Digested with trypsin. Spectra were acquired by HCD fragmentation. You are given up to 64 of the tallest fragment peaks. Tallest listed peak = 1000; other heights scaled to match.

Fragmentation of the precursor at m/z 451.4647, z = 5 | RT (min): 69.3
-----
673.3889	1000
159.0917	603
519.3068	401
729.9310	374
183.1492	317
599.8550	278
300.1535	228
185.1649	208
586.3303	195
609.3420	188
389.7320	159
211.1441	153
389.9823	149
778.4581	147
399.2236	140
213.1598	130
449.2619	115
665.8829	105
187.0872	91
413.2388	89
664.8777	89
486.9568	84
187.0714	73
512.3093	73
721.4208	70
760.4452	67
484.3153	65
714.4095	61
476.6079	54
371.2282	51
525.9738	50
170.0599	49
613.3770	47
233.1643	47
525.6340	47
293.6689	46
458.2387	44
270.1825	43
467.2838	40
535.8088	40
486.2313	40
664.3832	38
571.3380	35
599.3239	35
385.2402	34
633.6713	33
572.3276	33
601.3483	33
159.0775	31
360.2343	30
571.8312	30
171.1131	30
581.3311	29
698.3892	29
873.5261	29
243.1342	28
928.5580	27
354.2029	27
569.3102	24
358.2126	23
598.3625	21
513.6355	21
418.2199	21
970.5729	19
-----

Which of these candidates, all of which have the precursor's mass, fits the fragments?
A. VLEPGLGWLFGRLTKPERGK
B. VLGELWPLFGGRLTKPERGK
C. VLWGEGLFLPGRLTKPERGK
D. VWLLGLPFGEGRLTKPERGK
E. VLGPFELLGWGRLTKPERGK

Candidate B: VLGELWPLFGGRLTKPERGK. Matched b and y ions stand at 6 for A, 18 for B, 6 for C, 7 for D and 8 for E.

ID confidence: 99%
Annotation: {"159.0775": "int(GE-CO)", "159.0917": "imm W", "171.1131": "int(LG)", "183.1492": "int(PL-CO)", "185.1649": "a2+", "187.0714": "int(GE)", "211.1441": "int(PL)", "213.1598": "b2+", "243.1342": "int(EL)", "270.1825": "b3+", "293.6689": "y5++", "300.1535": "int(LGE)", "358.2126": "int(PLF)", "360.2343": "y3+", "371.2282": "a4+", "399.2236": "b4+", "413.2388": "int(LGEL)", "418.2199": "int(FGGR)", "449.2619": "y12+++", "484.3153": "a5+", "486.2313": "int(GELW)", "486.9568": "y13+++", "512.3093": "b5+", "519.3068": "y14+++", "569.3102": "y5-NH3+", "571.3380": "y10++", "581.3311": "y15+++", "586.3303": "y5+", "599.8550": "y11++", "664.3832": "y12-H2O++", "664.8777": "y12-NH3++", "673.3889": "y12++", "698.3892": "b6+", "721.4208": "y13-NH3++", "729.9310": "y13++", "778.4581": "y14++", "928.5580": "y8+"}